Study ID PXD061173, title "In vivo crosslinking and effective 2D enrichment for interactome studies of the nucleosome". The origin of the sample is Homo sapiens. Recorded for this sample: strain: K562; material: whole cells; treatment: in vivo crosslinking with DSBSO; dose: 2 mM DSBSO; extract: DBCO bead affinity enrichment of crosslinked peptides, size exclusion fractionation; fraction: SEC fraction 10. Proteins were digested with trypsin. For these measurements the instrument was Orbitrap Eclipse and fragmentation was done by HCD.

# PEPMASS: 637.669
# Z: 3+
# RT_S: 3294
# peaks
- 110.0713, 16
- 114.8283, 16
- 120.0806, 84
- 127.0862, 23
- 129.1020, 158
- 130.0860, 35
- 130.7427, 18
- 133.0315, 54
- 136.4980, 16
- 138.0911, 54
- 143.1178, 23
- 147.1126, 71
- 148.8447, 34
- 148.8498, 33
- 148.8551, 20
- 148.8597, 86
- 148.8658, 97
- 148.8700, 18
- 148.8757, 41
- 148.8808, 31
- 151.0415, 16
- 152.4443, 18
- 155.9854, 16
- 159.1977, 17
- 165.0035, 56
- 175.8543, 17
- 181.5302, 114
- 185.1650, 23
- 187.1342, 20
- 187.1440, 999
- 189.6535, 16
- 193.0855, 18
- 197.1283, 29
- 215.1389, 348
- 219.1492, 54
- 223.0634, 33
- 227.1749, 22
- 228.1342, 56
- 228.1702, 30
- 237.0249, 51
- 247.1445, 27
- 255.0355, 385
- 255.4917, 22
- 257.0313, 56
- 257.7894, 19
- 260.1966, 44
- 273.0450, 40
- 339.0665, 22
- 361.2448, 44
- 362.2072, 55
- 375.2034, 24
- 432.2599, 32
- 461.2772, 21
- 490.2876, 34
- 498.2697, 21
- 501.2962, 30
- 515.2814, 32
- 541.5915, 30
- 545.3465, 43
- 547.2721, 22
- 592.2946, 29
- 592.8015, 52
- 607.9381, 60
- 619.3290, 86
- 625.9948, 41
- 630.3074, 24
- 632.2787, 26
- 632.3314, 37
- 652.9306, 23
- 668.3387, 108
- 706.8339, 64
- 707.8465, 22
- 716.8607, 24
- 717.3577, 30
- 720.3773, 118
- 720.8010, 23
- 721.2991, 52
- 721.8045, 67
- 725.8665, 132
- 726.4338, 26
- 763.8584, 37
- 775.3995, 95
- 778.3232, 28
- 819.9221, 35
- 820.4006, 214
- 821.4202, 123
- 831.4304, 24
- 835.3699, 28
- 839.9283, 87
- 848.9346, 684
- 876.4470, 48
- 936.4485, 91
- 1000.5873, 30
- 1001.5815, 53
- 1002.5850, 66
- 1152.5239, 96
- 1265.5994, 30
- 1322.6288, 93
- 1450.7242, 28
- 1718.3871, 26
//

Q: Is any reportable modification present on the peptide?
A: No, there is none to report.

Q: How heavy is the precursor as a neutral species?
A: (m/z − 1.00728) × 3 = 1909.985 Da.

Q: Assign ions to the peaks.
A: 147.11 [y1 +K], 260.20 [y2 +L], 361.24 [y3 +T], 490.29 [y4 +E], 619.33 [y5 +E], 720.38 [y6 +T], 821.42 [y7 +T], 936.45 [y8 +D], 1152.52 [y10 +SE], 1265.60 [y11 +L], 1322.63 [y12 +G], 1450.72 [y13 +K], 725.87 [y13++], 775.40 [y14++ +V], 848.93 [y15++ +F], 215.14 [b2 +TL], 362.21 [b3 +F], 461.28 [b4 +V], 129.10 [y1-H2O], 130.09 [y1-NH3], 716.86 [y13-H2O++], 717.36 [y13-NH3++], 839.93 [y15-H2O++], 197.13 [b2-H2O], 187.14 [a2], 219.15 [internal-FV-CO], 228.17 [internal-VK], 247.14 [internal-FV], 432.26 [internal-FVKG], 120.08 [immonium F]

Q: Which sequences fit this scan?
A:
* TLFVKGLSEDTTEETLK (confidence 99%)

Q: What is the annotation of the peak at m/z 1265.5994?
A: The identity of the m/z 1265.5994 peak is y11: the last 11 residues (LSEDTTEETLK), charge 1+.

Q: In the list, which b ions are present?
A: b2, b3 and b4.

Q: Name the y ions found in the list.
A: y1, y2, y3, y4, y5, y6, y7, y8, y10, y11, y12, y13, y14 and y15.

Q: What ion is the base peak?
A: The ion a2 accounts for m/z 187.1440: the first 2 residues (TL), charge 1+, minus CO.